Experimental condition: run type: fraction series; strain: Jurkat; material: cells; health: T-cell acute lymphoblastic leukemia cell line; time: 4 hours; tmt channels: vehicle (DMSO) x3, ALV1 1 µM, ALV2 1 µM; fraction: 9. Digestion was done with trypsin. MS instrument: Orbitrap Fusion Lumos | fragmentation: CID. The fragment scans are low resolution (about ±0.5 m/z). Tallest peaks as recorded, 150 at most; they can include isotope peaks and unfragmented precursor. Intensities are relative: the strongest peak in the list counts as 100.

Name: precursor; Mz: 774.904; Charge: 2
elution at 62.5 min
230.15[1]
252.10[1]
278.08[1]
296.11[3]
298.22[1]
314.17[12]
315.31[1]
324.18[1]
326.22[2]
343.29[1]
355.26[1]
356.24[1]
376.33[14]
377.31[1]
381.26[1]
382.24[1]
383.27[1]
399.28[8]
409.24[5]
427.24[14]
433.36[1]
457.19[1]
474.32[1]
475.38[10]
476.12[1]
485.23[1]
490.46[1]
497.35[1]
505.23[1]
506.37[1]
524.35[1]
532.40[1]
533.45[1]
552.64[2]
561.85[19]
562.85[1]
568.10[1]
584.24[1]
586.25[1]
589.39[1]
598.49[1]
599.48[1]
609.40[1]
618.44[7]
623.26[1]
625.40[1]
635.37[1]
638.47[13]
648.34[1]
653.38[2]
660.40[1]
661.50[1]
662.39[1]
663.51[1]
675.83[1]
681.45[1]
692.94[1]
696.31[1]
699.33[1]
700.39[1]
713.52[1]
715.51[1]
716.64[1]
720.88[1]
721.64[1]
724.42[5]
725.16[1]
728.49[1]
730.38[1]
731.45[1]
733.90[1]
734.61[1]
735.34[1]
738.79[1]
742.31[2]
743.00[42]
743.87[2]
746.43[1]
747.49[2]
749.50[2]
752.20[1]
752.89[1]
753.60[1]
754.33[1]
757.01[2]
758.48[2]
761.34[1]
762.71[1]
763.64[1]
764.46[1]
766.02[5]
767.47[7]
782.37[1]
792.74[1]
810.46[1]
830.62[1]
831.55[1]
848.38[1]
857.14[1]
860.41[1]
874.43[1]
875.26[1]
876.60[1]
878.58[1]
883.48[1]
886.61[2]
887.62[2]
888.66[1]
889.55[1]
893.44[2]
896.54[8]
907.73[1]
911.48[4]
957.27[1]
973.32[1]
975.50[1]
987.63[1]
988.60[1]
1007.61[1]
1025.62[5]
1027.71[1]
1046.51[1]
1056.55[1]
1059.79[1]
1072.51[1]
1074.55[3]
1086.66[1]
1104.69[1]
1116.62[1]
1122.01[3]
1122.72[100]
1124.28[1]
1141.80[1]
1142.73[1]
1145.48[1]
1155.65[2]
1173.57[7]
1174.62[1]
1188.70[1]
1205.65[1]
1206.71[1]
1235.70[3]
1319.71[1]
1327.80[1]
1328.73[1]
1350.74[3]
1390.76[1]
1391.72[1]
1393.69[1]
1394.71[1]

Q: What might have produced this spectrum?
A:
1. TPDLPEEEYVK[TMT6plex] [almost certain, 99%]

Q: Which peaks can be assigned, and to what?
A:
b3-H2O	296.11
b3	314.17
y1	376.33
y1 13C	377.31
a4	399.28
b4-H2O	409.24
b4	427.24
y2	475.38
y7(2+)	561.85
y8(2+)	618.44
y3	638.47
b6	653.38
y10(2+)	724.42
parent-H2O(2+)	766.02
y4	767.47
y5	896.54
b8	911.48
y6	1025.62
b9	1074.55
y7	1122.72
b10-H2O	1155.65
b10	1173.57
b10 13C	1174.62
y8	1235.70
y9	1350.74

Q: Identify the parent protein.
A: Telomeric repeat-binding factor 2-interacting protein 1 (TERF2IP, Q9NYB0), residues 230 to 240.